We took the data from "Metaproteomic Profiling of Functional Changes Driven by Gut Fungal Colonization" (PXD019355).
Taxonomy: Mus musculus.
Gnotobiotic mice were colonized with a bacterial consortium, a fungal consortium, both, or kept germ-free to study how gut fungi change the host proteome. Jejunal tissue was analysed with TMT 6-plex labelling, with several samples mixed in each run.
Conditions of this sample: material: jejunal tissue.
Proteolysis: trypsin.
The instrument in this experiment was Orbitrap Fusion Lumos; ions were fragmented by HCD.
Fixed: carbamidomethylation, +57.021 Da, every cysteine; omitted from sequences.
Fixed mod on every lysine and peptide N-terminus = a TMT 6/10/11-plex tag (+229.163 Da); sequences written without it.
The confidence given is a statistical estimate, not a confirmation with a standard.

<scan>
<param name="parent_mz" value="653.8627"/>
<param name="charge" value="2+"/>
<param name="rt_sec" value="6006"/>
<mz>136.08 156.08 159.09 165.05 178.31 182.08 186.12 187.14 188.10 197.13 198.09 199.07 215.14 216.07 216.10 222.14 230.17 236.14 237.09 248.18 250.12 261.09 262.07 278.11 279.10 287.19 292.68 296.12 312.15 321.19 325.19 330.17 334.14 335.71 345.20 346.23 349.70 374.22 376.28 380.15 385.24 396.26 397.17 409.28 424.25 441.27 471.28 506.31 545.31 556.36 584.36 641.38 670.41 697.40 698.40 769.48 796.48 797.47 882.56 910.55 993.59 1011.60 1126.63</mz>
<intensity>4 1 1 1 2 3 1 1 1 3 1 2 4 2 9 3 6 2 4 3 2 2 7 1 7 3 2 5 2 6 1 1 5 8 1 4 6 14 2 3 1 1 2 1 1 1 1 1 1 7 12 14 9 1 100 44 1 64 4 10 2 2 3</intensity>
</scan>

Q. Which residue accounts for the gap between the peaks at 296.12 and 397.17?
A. The separation is 101.05, consistent with threonine (T) at residue mass 101.05.

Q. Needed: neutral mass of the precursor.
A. Mass (neutral) 1305.711 Da, computed as (m/z − 1.00728) × 2.

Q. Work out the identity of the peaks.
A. 182.08: y1, 296.12: y2, 397.17: y3, 287.19: b1, 374.22: b2, 471.28: b3, 584.36: b4, 641.38: b5, 698.40: b6, 797.47: b7, 910.55: b8, 1011.60: b9, 278.11: y2-H2O, 279.10: y2-NH3, 380.15: y3-NH3, 993.59: b9-H2O, 346.23: a2, 556.36: a4, 670.41: a6, 769.48: a7, 882.56: a8, 187.14: IT-CO internal, 188.10: TN-CO internal, 197.13: IT-H2O internal, 198.09: TN-H2O internal, 215.14: IT internal, 216.10: TN internal, 325.19: PLGG internal, 424.25: PLGGV internal, 136.08: immonium Y, 230.17: cleaved tag

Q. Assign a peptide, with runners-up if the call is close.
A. GSPLGGVITNY
Estimated probability: 0.99

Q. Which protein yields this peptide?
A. Unconventional myosin-Ia (Myo1a, O88329), residues 171 to 181.